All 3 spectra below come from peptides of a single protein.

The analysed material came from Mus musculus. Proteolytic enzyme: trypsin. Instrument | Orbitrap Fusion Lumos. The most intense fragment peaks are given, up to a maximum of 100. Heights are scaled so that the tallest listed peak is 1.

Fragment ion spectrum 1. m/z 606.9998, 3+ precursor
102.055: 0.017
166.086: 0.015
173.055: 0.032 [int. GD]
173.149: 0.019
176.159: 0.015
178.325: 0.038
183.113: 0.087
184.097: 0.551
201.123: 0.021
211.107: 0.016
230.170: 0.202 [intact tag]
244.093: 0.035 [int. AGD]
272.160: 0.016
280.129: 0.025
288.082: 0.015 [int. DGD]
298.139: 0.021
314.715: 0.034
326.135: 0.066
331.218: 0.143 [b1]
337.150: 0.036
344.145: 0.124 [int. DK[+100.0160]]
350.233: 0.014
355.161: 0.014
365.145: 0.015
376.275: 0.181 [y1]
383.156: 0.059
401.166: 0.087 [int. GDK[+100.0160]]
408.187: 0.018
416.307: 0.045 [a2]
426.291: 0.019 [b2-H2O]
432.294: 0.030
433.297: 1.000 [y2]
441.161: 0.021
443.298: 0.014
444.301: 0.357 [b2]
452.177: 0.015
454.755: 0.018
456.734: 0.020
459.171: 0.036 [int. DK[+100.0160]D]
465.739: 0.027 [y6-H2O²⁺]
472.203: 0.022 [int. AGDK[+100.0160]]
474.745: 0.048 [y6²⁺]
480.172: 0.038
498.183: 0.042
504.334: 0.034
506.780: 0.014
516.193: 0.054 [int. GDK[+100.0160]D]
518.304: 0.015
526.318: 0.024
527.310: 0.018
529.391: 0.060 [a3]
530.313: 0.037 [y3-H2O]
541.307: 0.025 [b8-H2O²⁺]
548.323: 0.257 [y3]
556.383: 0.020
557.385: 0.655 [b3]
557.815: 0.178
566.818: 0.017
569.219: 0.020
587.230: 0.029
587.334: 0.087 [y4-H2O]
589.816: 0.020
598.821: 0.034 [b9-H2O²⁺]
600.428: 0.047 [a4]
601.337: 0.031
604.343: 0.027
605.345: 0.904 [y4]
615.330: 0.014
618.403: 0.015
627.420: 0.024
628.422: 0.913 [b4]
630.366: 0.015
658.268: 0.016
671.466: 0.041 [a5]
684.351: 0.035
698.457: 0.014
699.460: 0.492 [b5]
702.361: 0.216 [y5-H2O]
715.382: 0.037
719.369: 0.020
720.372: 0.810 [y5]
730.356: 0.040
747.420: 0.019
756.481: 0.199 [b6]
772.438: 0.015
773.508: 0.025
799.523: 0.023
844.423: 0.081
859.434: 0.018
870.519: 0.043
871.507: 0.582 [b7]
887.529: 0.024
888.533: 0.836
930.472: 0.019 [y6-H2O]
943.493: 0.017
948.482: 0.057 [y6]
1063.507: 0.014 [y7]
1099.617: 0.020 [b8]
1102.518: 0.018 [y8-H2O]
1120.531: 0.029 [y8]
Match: [+229.1629]-TLLAAGDK[+100.0160]DGDGK[+229.1629] - high

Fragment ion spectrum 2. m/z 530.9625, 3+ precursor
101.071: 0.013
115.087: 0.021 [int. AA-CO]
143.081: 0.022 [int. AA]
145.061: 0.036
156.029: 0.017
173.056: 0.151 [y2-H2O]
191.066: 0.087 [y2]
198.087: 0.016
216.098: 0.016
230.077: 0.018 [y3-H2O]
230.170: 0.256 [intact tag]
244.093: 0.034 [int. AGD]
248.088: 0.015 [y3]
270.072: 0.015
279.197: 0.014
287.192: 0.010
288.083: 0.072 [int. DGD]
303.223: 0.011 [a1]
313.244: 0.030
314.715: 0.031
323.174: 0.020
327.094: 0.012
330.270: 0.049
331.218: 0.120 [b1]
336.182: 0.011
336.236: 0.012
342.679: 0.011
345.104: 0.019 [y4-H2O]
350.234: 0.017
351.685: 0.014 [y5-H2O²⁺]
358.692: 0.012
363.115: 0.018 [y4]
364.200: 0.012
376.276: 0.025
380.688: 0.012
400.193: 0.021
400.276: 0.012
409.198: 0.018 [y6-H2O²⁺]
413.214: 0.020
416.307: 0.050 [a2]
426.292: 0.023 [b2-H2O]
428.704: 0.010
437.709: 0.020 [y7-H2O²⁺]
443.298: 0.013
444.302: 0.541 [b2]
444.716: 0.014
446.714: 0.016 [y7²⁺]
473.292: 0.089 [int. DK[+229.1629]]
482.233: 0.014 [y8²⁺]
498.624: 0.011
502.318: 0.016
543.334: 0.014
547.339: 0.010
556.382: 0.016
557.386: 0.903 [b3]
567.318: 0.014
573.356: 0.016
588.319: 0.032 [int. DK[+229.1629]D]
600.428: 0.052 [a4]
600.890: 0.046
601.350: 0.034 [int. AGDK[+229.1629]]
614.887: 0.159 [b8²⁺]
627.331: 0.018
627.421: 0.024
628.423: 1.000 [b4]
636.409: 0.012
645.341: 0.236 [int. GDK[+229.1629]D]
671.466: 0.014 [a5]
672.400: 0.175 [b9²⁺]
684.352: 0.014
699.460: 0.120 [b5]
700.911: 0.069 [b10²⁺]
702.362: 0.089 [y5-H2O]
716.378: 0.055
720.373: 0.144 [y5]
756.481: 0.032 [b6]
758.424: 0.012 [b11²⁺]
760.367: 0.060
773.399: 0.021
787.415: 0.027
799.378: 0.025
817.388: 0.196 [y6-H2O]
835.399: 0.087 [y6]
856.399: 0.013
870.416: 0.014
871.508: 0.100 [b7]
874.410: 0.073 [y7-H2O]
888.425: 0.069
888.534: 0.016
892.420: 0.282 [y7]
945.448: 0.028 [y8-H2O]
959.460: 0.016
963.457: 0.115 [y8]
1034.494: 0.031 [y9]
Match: [+229.1629]-TLLAAGDK[+229.1629]DGDG - very high

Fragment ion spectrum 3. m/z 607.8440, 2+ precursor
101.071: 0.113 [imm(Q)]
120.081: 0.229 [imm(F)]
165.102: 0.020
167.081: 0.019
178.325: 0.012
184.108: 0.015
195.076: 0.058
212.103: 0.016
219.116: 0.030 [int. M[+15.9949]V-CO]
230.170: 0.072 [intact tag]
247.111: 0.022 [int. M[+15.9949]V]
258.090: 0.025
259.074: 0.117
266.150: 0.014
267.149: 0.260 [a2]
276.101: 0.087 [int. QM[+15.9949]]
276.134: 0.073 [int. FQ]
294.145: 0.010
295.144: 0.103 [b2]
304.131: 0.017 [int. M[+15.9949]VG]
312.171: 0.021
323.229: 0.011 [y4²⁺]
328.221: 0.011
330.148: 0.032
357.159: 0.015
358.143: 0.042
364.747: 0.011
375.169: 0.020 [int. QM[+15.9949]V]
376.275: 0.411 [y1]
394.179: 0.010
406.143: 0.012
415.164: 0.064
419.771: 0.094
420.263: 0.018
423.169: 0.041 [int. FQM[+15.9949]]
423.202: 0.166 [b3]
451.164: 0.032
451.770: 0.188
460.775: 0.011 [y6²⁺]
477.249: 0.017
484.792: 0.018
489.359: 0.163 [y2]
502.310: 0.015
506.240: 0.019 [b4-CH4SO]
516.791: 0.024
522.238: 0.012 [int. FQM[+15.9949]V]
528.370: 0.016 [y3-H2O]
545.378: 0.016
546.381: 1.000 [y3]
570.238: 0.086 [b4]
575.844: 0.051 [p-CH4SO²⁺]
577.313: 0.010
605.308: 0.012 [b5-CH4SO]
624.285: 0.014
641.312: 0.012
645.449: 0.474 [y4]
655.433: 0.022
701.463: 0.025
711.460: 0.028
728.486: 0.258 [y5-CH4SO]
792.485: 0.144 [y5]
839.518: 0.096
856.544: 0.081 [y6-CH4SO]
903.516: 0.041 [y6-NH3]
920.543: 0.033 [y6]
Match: FFQM[+15.9949]VGLK[+229.1629] - very high

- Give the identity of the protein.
  Parvalbumin alpha (Pvalb, P32848).

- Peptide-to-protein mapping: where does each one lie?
  FFQMVGLK (30-37), TLLAAGDKDGDG (85-96), TLLAAGDKDGDGK (85-97).

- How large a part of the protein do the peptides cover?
  They cover 19% of the protein, 21 of its 110 residues.